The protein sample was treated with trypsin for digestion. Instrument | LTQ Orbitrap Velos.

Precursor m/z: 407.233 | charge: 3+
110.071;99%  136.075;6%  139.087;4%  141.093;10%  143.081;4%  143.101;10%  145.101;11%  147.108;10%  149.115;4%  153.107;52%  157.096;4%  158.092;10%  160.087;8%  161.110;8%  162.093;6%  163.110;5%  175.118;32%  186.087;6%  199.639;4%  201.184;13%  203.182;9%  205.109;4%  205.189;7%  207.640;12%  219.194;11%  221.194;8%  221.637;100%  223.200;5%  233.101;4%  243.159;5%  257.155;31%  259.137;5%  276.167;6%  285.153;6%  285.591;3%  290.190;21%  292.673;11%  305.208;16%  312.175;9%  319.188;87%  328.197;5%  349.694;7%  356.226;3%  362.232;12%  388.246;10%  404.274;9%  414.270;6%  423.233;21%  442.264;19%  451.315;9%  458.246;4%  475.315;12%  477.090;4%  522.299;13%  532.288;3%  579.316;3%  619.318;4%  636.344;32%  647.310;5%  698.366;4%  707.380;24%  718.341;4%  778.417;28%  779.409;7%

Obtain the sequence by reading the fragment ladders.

The precursor m/z of 407.233 at charge 3+ translates to a neutral mass of 1218.677 Da.

y ladder, read from the C-terminal end, beginning with water plus a proton (19.018):
y1 175.118: +156.100 = R
y2 276.167: +101.049 = T
y3 423.233: +147.066 = F
y4 522.299: +99.066 = V
y5 636.344: +114.045 = N
y6 707.380: +71.036 = A
y7 778.417: +71.037 = A
The whole peptide (MH+) lies 441.27 above the last y ion, matching H with the terminal +304.21

So the match is (+304.21)-HAANVFTR, and its mass works out to 1218.678 Da.

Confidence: 0.99
Ion assignments:
110.071  Imm-H
143.081  AA internal
158.092  y1-NH3
175.118  y1
186.087  AN internal
221.637  b1++
257.155  b2++
259.137  y2-NH3
276.167  y2
285.153  ANV internal
292.673  b3++
305.208  tag ion
349.694  b4++
414.270  a1
423.233  y3
442.264  b1
522.299  y4
619.318  y5-NH3
636.344  y5
707.380  y6
778.417  y7